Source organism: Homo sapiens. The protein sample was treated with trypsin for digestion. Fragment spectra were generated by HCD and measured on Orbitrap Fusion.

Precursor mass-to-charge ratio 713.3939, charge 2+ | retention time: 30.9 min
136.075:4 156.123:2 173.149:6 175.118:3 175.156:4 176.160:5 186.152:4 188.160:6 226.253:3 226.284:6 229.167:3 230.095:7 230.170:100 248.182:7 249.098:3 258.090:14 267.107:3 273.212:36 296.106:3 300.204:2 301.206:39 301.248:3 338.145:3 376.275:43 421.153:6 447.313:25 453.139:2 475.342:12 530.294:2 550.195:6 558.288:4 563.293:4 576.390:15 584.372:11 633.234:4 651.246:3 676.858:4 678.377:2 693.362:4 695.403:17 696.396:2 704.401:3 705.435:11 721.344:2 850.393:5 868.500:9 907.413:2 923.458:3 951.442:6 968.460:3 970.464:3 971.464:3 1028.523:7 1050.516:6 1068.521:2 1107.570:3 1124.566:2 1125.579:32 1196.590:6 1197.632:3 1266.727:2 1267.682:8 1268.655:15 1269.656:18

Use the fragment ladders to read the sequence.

With m/z 713.3939 and charge 2+, the precursor has a neutral mass of 1424.773 Da.

For the y series, read from the C-terminus and start from water plus a proton (19.018):
y1 376.275: +357.257 = K(+229.16)
y2 475.342: +99.067 = V
y3 576.390: +101.048 = T
y4 705.435: +129.045 = E
y5 868.500: +163.065 = Y
y6 1028.523: +160.023 = C(+57.02)
y7 1125.579: +97.056 = P
Step from the last y ion to MH+: 300.20 = A with the terminal +229.16

b ladder, starting at 1.007 for a proton, read from the N-terminus:
b1 301.206: +300.199 = A with the terminal +229.16
b3 558.288: +257.082 = a gap, perhaps C(+57.02) + P, or E + Q
b4 721.344: +163.056 = Y
b5 850.393: +129.049 = E
b6 951.442: +101.049 = T
b7 1050.516: +99.074 = V
The gap from the last b ion to the whole peptide (MH+, less water) is 357.25, which corresponds to K(+229.16)

Spectrum assigned to [TMT6plex]-APC[Carbamidomethyl]YETVK[TMT6plex] (calc. 1424.774 Da).

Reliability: very high, 99%
Annotated peaks:
230.170 tag ion
376.275 y1
301.206 b1
273.212 a1
1125.579 y7
576.390 y3
258.090 internal PC[Carbamidomethyl]
475.342 y2
705.435 y4
868.500 y5
230.095 internal PC[Carbamidomethyl]-CO
1028.523 y6
421.153 internal PC[Carbamidomethyl]Y
951.442 b6
550.195 internal PC[Carbamidomethyl]YE
1050.516 b7
850.393 b5
136.075 immonium Y
563.293 y7++
693.362 a4
558.288 b3
651.246 internal PC[Carbamidomethyl]YET
1107.570 y7-H2O
721.344 b4
530.294 a3
453.139 internal C[Carbamidomethyl]YE